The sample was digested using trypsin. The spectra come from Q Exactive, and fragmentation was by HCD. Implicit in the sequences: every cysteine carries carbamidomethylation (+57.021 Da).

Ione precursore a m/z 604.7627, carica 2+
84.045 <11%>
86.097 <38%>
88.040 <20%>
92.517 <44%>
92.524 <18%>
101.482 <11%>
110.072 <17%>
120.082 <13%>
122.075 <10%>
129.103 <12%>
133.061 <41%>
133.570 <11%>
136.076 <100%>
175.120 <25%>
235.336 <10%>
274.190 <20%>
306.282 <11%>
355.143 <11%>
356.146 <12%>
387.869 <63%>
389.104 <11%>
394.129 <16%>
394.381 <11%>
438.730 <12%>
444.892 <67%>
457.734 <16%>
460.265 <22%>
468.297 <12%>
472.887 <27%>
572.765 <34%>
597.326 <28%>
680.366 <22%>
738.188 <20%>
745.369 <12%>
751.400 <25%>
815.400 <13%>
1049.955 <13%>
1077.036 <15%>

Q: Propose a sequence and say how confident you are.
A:
#1 DDYAM[Oxidation]HWVR (confident, 99%)

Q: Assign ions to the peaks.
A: [(136.076, "imm. Y"), (572.765, "precursor-CH4SO^2"), (597.326, "y4"), (751.400, "y6-CH4SO"), (175.120, "y1"), (460.265, "y3"), (680.366, "y5-CH4SO"), (88.040, "a1"), (274.190, "y2"), (110.072, "imm. H"), (394.129, "b3"), (815.400, "y6")]

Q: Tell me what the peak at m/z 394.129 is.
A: The identity of the m/z 394.129 peak is b3: the first 3 residues (DDY), charge 1+.